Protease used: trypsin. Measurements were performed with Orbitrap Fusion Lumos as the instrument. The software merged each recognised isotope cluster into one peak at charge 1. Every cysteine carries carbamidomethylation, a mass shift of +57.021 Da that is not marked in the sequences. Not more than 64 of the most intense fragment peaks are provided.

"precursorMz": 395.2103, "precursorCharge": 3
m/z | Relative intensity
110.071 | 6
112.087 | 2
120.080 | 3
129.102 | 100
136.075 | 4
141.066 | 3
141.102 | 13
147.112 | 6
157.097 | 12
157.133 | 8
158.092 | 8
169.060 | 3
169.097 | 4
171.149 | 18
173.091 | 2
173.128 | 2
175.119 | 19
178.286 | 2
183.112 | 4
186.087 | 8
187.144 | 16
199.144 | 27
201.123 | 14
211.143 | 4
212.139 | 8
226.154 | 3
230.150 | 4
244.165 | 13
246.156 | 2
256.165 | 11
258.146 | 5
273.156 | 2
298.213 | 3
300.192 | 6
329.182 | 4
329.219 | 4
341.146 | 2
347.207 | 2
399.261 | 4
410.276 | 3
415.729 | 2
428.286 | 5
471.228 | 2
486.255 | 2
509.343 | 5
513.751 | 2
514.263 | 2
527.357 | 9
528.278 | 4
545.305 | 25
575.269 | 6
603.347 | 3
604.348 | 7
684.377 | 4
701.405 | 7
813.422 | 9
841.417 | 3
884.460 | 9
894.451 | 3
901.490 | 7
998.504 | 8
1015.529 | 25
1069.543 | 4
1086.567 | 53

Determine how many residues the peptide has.
It contains 11 residues.

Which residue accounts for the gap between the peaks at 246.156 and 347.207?
A difference of 101.051 is observed; it matches threonine (T), residue mass 101.048.

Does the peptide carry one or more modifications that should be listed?
No modification to report.

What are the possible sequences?
PANAERPTTAR
Assignment confidence: 0.99

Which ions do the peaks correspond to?
| m/z | ion |
|---|---|
| 112.087 | immonium R-NH3 |
| 141.102 | a2 |
| 158.092 | y1-NH3 |
| 169.097 | b2 |
| 175.119 | y1 |
| 246.156 | y2 |
| 273.156 | y5++ |
| 347.207 | y3 |
| 415.729 | y7++ |
| 471.228 | int. NAER |
| 528.278 | y5-NH3 |
| 545.305 | y5 |
| 684.377 | y6-NH3 |
| 701.405 | y6 |
| 813.422 | y7-NH3 |
| 884.460 | y8-NH3 |
| 901.490 | y8 |
| 998.504 | y9-NH3 |
| 1015.529 | y9 |
| 1069.543 | y10-NH3 |
| 1086.567 | y10 |